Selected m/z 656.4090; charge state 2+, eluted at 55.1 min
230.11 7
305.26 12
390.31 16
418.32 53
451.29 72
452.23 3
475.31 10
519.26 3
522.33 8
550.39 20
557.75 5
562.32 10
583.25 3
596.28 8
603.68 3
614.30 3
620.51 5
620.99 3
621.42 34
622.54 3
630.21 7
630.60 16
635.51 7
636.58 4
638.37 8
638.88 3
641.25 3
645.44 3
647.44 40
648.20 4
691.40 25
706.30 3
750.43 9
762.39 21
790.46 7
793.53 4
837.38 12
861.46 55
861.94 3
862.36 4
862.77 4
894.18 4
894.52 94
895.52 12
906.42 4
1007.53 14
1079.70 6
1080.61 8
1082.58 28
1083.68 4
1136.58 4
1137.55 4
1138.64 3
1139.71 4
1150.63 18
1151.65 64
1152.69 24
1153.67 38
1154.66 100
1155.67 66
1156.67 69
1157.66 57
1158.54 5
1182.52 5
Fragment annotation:
451.29 → y1
550.39 → y2
621.42 → y3
750.43 → y4
837.38 → y5
894.52 → y6
418.32 → b1
475.31 → b2
562.32 → b3
691.40 → b4
762.39 → b5
861.46 → b6
390.31 → a1
647.44 → parent-H2O^2
452.23 → y1 13C
622.54 → y3 13C
895.52 → y6 13C
Candidate: (tmtpro)-IGSEAVK(tmtpro) (almost certain, 99%)
Mods: a TMTpro tag on the N-terminus and a TMTpro tag on K7 | Elemental formula: C46[13C]14H104N10[15N]4O17 | Mass error: -1.6 ppm | Explained intensity: 42% | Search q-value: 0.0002 | Neutral mass: 1310.803 Da

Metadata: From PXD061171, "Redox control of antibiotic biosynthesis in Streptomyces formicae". Sample source (organism): Streptomyces formicae. Sample details: material: whole-cell biomass; medium: SFM agar; time: 5 days growth. Cleavage enzyme: trypsin. The instrument in this experiment was Orbitrap Eclipse; ions were fragmented by CID. Fragment masses are of low resolution, good to about 0.5 m/z.